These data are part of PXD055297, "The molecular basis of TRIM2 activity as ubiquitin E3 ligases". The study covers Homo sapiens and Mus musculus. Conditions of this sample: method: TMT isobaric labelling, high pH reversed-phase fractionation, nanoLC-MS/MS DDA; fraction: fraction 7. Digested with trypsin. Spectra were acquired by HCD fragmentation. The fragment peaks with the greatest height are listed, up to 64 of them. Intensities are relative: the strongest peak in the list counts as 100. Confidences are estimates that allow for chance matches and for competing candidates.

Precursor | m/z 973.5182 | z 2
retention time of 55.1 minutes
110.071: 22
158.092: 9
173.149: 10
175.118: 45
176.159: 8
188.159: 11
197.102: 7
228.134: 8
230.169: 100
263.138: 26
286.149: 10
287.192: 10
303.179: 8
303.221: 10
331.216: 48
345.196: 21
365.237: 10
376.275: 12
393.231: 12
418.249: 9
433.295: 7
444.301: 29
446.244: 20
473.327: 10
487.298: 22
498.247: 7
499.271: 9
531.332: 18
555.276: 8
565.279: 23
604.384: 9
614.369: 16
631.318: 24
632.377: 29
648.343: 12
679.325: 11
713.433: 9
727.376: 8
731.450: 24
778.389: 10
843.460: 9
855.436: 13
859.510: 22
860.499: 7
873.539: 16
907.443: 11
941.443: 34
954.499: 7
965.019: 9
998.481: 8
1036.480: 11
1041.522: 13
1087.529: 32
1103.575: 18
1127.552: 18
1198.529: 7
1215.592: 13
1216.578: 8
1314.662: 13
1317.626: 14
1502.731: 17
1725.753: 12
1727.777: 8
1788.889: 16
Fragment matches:
- 175.118: y1
- 303.179: y2
- 487.298: y4
- 843.460: y7
- 1087.529: y9
- 1215.592: y10
- 1314.662: y11
- 1502.731: y13
- 331.216: b1
- 444.301: b2
- 531.332: b3
- 632.377: b4
- 731.450: b5
- 859.510: b6
- 1103.575: b8
- 158.092: y1-NH3
- 286.149: y2-NH3
- 727.376: y6-NH3
- 954.499: y8-H2O
- 614.369: b4-H2O
- 713.433: b5-H2O
- 303.221: a1
- 604.384: a4
- 965.019: precursor-NH3^2
- 228.134: internal VQ
- 230.169: intact tag
Best match: [TMT6plex]-TLSTVQN[Deamidated]EVQEALQR (95%)
Modified residues: a TMT 6/10/11-plex tag on the N-terminus and deamidation on N7
Elemental formula: C79[13C]4H141N22[15N]O30
Calculated mass: 1945.0319 Da
Explained intensity: 52%
Backbone bonds with an ion: 10 of 14
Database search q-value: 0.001
Organism: Mus musculus
Measured neutral mass: 1945.022 Da